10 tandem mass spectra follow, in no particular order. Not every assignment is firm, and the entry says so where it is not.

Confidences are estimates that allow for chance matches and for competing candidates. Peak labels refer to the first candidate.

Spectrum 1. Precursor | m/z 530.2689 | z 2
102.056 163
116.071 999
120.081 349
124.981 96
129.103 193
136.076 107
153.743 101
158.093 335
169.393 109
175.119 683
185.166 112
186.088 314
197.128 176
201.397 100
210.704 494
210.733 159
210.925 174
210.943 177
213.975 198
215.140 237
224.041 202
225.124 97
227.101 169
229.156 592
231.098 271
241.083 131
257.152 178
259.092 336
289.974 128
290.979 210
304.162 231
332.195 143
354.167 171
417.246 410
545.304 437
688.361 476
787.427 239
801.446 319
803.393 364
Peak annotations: 175.119: y1 +R; 304.162: y2 +E; 225.124: b2 +[Gln->pyro-Glu]-QL; 354.167: b3 +E; 158.093: y1-NH3; 688.361: y6-H2O; 197.128: a2; 102.056: imm(E)
Sequence: [Gln->pyro-Glu]-QLESITTER
Estimated confidence: very low

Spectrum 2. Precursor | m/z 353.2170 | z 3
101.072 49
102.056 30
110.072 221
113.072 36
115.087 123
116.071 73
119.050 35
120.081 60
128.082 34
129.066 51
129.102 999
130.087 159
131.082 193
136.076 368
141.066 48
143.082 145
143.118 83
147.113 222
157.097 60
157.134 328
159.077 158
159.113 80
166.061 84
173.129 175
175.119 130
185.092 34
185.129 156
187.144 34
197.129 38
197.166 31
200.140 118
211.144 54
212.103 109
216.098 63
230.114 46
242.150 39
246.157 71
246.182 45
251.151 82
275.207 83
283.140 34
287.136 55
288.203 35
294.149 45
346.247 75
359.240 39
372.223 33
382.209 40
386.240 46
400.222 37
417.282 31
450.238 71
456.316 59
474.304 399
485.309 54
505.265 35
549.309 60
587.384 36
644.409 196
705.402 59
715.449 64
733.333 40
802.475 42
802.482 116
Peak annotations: 147.113: y1 +K; 159.113: y3^2+ +VA; 200.140: b2 +KA; 400.222: b4 +AE; 129.102: y1-H2O; 130.087: y1-NH3; 382.209: b4-H2O; 372.223: a4; 102.056: imm(E)
Sequence: KAAEVKNVAK
Estimated confidence: low

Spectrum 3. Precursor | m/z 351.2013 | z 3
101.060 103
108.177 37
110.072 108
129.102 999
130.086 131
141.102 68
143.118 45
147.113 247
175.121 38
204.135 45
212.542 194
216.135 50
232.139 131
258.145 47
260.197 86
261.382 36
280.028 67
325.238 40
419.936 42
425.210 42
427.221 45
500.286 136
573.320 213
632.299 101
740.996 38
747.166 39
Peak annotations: -
Sequence: not identified

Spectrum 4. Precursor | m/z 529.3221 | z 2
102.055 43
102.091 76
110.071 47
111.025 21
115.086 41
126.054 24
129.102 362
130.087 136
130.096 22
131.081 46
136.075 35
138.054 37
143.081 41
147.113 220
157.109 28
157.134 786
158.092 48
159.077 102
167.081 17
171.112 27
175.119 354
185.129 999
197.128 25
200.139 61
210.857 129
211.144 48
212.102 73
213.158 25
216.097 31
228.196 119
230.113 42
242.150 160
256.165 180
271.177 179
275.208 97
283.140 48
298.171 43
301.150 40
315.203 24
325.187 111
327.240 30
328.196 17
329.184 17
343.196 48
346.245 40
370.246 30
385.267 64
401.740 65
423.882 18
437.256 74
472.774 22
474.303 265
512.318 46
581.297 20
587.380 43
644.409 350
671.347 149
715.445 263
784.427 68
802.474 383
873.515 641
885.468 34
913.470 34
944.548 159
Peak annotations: 147.113: y1 +K; 275.208: y2 +K; 873.515: y7; 437.256: y7^2+; 944.548: y8 +A; 472.774: y8^2+; 185.129: b2 +IA; 129.102: y1-H2O; 130.087: y1-NH3; 157.134: a2; 213.158: LV internal
Sequence: IADLVRDKK
Estimated confidence: low

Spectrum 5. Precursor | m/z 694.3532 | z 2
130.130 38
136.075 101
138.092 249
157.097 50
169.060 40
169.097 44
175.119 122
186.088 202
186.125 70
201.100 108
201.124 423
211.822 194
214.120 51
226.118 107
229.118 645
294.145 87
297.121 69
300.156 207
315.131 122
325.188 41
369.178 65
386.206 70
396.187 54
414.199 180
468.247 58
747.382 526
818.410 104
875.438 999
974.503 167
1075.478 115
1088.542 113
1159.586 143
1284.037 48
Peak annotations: -
Sequence: no peptide assigned

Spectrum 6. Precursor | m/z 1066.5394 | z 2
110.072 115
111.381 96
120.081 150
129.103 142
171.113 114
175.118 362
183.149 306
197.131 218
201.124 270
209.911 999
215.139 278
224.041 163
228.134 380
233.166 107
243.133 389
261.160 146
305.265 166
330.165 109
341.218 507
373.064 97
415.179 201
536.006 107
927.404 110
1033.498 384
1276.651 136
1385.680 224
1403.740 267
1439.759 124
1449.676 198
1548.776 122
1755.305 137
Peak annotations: -
Sequence: unassigned

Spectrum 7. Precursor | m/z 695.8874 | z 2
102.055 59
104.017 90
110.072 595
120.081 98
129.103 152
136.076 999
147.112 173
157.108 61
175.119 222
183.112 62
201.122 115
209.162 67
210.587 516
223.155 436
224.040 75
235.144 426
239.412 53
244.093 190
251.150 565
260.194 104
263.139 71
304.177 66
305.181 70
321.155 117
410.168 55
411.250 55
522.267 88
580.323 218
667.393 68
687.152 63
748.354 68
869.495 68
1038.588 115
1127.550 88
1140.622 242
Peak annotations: -
Sequence: no peptide assigned

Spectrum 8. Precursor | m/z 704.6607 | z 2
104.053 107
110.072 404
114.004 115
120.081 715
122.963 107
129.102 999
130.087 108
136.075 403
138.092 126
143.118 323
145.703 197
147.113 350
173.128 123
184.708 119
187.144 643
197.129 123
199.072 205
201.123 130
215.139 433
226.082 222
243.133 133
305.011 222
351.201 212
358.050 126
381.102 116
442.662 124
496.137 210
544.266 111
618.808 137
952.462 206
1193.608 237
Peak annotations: -
Sequence: no reliable match

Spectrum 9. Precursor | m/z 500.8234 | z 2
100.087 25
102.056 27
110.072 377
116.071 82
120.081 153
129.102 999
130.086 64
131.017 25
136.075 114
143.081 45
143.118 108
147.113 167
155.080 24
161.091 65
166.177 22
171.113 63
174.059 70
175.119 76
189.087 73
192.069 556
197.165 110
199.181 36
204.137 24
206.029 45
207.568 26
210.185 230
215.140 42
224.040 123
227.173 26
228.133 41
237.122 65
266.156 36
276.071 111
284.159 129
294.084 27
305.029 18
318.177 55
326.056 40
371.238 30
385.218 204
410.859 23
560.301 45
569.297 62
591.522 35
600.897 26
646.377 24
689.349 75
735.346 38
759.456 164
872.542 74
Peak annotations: -
Sequence: no peptide assigned

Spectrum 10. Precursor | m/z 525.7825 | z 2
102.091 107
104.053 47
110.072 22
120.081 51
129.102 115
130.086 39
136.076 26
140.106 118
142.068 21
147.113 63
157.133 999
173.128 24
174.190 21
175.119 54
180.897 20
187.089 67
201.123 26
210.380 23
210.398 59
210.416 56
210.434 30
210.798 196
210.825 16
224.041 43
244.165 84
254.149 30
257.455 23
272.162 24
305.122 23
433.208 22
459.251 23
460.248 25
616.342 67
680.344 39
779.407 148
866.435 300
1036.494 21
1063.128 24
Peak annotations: 175.119: y1 +R; 616.342: y5; 779.407: y6 +Y; 866.435: y7 +S; 272.162: b3 +LAS; 254.149: b3-H2O; 157.133: a2; 244.165: a3; 136.076: imm(Y)
Sequence: LASYLDNVR
Estimated confidence: medium

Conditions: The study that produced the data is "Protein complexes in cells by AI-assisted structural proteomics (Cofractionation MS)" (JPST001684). Origin (species): Bacillus subtilis subsp. subtilis str. 168. The protein sample was treated with trypsin for digestion. Acquired on Q Exactive.